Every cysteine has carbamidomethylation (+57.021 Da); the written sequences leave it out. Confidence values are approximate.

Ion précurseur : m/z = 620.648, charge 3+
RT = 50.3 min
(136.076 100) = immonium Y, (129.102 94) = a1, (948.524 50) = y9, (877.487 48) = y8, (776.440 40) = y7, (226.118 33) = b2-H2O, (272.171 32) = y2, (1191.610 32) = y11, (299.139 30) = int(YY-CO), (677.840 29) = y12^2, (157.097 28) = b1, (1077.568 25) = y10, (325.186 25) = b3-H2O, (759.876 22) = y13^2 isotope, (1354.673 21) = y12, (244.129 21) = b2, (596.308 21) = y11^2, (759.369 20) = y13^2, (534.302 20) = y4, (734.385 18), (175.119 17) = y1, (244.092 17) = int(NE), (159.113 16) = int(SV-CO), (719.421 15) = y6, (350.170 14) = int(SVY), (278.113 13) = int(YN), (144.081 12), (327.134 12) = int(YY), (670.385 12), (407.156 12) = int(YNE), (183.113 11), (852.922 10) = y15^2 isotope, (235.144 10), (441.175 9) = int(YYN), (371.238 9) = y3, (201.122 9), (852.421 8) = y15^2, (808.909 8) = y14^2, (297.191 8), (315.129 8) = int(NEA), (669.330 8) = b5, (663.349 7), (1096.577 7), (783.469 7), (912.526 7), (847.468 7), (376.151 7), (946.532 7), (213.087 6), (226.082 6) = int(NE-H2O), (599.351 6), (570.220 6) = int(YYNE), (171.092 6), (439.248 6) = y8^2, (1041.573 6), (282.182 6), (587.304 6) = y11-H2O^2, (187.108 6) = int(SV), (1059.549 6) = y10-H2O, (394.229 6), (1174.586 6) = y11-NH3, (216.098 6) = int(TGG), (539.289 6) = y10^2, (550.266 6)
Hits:
1. [Carbamyl]-ISVYYNEATGGKYVPR (confidence 99%)
Molecular formula: C84H126N22O26
Monoisotopic mass: 1858.9214 Da
Explained intensity: 84%
Bond coverage: 14 of 15
Protein: Tubulin beta chain (TUBB, P07437)
Position in protein: 47-62

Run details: The specimen is from Homo sapiens. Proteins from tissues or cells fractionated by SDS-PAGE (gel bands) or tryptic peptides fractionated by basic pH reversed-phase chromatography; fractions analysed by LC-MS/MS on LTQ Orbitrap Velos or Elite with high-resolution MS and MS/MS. Sample conditions: clinical group: histologically normal; time: fetal; material: testis; extract: basic reversed-phase peptide fractionation; method: basic reversed-phase fractionation, LTQ Orbitrap Elite; fraction: 06. Protein digestion was performed with trypsin. The spectra were recorded with HCD fragmentation.